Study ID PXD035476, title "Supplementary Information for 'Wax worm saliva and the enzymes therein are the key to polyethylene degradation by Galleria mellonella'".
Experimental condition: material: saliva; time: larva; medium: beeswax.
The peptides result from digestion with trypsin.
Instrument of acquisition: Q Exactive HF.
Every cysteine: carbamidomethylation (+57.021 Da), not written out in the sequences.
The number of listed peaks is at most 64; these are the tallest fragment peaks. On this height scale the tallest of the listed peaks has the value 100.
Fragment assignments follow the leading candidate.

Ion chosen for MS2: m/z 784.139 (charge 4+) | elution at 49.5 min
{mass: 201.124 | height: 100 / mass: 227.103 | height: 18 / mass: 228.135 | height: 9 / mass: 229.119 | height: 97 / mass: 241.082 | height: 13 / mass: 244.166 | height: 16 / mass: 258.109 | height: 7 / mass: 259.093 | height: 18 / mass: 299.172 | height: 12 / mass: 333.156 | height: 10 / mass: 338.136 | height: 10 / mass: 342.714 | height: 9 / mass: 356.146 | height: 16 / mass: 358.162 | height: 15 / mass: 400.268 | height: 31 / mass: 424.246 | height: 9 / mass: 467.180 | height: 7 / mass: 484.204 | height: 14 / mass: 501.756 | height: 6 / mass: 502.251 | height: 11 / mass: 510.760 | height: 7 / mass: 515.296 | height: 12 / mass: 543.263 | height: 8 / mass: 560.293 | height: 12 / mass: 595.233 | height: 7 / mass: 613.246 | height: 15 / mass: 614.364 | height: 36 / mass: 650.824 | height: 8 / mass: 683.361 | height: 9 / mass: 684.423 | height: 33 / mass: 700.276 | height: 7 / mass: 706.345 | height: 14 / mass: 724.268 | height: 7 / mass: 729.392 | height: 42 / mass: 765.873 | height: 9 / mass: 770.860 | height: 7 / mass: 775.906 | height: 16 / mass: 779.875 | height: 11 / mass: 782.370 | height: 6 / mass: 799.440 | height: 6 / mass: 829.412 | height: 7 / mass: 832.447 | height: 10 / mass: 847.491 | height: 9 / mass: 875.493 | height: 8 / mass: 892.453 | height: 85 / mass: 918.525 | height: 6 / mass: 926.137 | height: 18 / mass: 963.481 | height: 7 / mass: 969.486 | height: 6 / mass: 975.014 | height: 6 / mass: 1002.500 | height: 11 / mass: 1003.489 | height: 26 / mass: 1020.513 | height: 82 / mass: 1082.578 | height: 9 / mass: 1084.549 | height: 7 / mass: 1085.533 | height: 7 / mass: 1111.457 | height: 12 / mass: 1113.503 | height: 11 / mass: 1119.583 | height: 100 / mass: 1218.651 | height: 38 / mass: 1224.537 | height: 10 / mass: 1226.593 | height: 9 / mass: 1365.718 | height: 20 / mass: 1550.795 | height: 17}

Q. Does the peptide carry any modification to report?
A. Negative.

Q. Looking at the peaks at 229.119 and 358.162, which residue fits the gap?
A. The difference is 129.043, which corresponds to glutamate (E), residue mass 129.043.

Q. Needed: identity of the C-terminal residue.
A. K, lysine.

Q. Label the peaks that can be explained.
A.
244.166: y2
400.268: y3
515.296: y4
614.364: y5
729.392: y6
892.453: y7
1020.513: y8
510.760: y8(2+)
1119.583: y9
560.293: y9(2+)
1218.651: y10
1365.718: y11
683.361: y11(2+)
1550.795: y13
775.906: y13(2+)
832.447: y14(2+)
975.014: y17(2+)
1082.578: y19(2+)
926.137: y24(3+)
229.119: b2
358.162: b3
299.172: y5-NH3(2+)
1002.500: y8-H2O
1003.489: y8-NH3
501.756: y8-H2O(2+)
502.251: y8-NH3(2+)
201.124: a2
227.103: internal EP
228.135: internal VQ
241.082: internal EE-H2O
258.109: internal EQ
259.093: internal EE
333.156: internal GQF
338.136: internal EEP-H2O
356.146: internal EEP
484.204: internal PEEQ
613.246: internal PEEQE
700.276: internal PEEQES

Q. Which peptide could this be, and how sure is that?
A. VEEPEEQESKDGILGQFVVQYDVDRPK
P(correct): 99%
Lower-ranked matches: none found